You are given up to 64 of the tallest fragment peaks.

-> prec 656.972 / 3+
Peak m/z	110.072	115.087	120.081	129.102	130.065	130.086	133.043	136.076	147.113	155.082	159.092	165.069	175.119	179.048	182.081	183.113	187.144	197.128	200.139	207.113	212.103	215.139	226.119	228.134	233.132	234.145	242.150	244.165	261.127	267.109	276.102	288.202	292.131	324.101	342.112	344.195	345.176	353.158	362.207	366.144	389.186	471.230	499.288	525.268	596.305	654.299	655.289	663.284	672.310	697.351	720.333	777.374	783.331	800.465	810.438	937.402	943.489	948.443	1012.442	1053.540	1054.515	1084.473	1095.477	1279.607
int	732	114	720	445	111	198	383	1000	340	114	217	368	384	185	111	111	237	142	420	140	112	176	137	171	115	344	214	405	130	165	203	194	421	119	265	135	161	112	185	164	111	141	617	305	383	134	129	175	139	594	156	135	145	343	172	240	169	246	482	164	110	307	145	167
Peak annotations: 147.113 y1 +K, 234.145 y2 +S, 362.207 y3 +Q, 525.268 y4 +Y, 596.305 y5 +A, 697.351 y6 +T, 810.438 y7 +L, 276.102 b2 +M(ox)Q, 389.186 b3 +L, 655.289 b5 +EH, 1012.442 b8 +ELD, 129.102 y1-H2O, 130.086 y1-NH3, 344.195 y3-H2O, 345.176 y3-NH3, 212.103 b2-CH4SO, 720.333 b6-CH4SO, 948.443 b8-CH4SO, 1095.477 b9-CH4SO, 110.072 H immonium, 136.076 Y immonium
Matches: {"M(ox)QLEHELDM(ox)LTAYQSK": "99%"}
PTMs: oxidation on M1 and oxidation on M9 | Chemical formula: C83H133N21O30S2 | Theoretical neutral mass: 1967.8969 Da | Backbone bonds with an ion: 11 of 15 | Observed mass: 1967.894 Da

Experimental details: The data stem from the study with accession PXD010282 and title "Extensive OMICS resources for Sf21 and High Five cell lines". The study covers Spodoptera frugiperda and Trichoplusia ni. The sample: strain: Sf21; material: cells; extract: tryptic peptides, high pH reversed-phase prefractionated; method: MaxQuant Andromeda peak list, HCD FTMS. Digestion was done with trypsin. Note that fragments of known charge are reported as if singly charged.